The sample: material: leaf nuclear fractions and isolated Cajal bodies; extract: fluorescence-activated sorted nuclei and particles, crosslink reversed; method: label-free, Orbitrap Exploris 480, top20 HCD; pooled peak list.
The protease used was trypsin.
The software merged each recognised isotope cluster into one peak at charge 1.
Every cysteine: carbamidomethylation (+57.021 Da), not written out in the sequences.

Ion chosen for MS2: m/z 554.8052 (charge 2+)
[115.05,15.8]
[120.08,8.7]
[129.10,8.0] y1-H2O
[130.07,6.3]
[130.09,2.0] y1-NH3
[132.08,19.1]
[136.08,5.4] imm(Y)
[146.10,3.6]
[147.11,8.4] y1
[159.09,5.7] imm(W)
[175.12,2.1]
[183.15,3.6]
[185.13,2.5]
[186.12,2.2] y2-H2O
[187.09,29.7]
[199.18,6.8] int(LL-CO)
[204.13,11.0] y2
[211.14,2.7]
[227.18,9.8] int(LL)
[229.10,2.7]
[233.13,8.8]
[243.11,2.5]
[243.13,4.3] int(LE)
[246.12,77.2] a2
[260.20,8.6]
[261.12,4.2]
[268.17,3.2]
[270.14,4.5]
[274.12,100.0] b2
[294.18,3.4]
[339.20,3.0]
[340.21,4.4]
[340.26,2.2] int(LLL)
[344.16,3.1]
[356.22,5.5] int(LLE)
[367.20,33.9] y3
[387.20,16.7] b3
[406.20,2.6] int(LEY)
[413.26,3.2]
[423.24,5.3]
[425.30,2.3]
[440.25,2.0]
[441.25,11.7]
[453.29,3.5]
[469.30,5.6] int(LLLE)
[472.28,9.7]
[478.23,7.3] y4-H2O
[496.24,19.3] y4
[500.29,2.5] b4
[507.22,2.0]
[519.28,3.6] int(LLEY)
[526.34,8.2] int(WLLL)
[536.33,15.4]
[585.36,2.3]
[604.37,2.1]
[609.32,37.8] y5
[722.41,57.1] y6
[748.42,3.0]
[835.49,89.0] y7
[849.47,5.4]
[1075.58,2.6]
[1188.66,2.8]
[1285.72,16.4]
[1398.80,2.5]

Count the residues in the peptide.
Length: 9 residues.

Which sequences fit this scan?
SWLLLEYGK
Assignment confidence: near certain

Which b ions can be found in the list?
b2, b3 and b4.